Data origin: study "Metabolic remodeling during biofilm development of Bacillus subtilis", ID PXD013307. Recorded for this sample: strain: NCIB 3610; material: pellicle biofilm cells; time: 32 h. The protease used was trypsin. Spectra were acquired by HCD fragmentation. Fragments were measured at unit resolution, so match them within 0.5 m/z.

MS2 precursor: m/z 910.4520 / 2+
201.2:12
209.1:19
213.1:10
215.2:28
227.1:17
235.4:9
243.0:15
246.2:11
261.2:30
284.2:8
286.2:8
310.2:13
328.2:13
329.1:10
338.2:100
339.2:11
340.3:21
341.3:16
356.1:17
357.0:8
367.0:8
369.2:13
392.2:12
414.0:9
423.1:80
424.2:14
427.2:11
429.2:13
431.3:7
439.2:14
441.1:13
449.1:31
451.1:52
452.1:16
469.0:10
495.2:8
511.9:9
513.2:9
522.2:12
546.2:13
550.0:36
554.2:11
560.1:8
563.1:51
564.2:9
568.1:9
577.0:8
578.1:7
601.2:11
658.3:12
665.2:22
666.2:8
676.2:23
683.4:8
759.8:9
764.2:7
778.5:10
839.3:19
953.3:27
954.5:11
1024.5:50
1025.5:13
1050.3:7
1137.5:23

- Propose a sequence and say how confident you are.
  EPEIVDLANYINGMGGK
Probability correct: 99%

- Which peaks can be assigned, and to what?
  338.2 b3-18; 451.1 b4-18; 563.1 y6; 1024.5 y10; 550.0 b5-18; 449.1 y5; 261.2 y3; 953.3 y9; 676.2 y7; 1137.5 y11; 665.2 b6-18; 209.1 b2-18; 839.3 y8; 356.1 b3; 227.1 b2; 452.1 b4-18 isotope; 243.0 y3-18; 441.1 a4; 1025.5 y10 isotope; 546.2 y6-17; 328.2 a3; 658.3 y7-18; 392.2 y4; 954.5 y9 isotope; 469.0 b4; 778.5 b7-18; 568.1 b5; 564.2 y6 isotope; 666.2 b6-18 isotope; 683.4 b6

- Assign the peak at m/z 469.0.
  Ion b4 is the peak at m/z 469.0: the first 4 residues (EPEI), charge 1+.

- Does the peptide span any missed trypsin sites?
  No missed sites.

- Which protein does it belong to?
  UDP-N-acetylglucosamine 1-carboxyvinyltransferase 1 (murAA, P70965), residues 190 to 206.

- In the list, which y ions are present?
  y3, y4, y5, y6, y7, y8, y9, y10 and y11.